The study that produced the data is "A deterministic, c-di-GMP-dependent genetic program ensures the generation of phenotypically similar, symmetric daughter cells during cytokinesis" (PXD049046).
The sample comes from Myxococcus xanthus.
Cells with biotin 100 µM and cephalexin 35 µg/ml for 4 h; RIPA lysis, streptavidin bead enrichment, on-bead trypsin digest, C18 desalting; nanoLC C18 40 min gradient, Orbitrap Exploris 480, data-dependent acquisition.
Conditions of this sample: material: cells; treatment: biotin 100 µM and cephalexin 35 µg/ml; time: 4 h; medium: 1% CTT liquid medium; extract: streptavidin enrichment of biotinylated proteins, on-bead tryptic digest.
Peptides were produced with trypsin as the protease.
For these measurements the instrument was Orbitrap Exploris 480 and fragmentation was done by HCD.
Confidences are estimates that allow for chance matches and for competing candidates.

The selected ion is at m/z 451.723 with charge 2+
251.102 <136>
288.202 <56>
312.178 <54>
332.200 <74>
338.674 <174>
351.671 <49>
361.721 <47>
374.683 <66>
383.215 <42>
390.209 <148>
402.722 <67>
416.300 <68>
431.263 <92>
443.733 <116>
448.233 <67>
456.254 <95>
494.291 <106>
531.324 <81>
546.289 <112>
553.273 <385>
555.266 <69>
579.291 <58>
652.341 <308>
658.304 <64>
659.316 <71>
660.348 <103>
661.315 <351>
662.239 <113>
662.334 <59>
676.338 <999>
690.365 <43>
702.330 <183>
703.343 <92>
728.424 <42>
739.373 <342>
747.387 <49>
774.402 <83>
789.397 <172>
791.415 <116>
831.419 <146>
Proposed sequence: YSVYSQR
Estimated probability: 99%
Also possible: none found
PTMs: none
Molecular formula: C40H59N11O13
Calculated mass: 901.4294 Da
Intensity explained: 24%
Source protein: Carboxyl transferase domain protein (MXAN_3759, Q1D5Y2)
Organism: Myxococcus xanthus
Observed mass: 901.431 Da
Residues whose order the peaks leave open: S5-R7
Identified fragments:
b(2): 251.102
y(3): 390.209
y(4): 553.273
y(5): 652.341
y(6): 739.373